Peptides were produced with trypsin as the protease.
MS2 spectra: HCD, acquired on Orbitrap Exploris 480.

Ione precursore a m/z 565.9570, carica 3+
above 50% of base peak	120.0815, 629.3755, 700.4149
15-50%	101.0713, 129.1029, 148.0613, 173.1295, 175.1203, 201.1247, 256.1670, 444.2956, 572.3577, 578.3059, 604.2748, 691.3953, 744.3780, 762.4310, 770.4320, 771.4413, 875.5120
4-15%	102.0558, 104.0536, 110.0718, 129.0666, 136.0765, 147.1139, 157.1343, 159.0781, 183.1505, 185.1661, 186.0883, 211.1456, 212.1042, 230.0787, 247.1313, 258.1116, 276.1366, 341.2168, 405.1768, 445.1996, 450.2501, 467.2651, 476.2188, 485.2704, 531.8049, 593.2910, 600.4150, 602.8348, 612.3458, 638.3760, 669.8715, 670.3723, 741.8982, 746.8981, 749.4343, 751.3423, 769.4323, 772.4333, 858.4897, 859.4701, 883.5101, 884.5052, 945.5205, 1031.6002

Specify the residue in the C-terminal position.
It is arginine (R).

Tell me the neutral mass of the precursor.
Subtract 1.00728 from the m/z and multiply the result by 3: 1694.849 Da.

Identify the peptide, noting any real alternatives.
GAFQEAFSSAAGQGVLR
Confidence: 0.99

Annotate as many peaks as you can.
{"y6": 629.3755, "imm. F": 120.0815, "y7": 700.4149, "y4": 444.2956, "y8": 771.4413, "y1": 175.1203, "a2": 101.0713, "y5": 572.3577, "b6": 604.2748, "y10": 945.5205, "b3": 276.1366, "b2": 129.0666, "y9": 858.4897, "b7": 751.3423, "internal SA": 159.0781, "imm. E": 102.0558, "internal AFQE": 476.2188, "y6-17": 612.3458, "internal GQ": 186.0883, "internal QE": 258.1116, "internal FQE": 405.1768}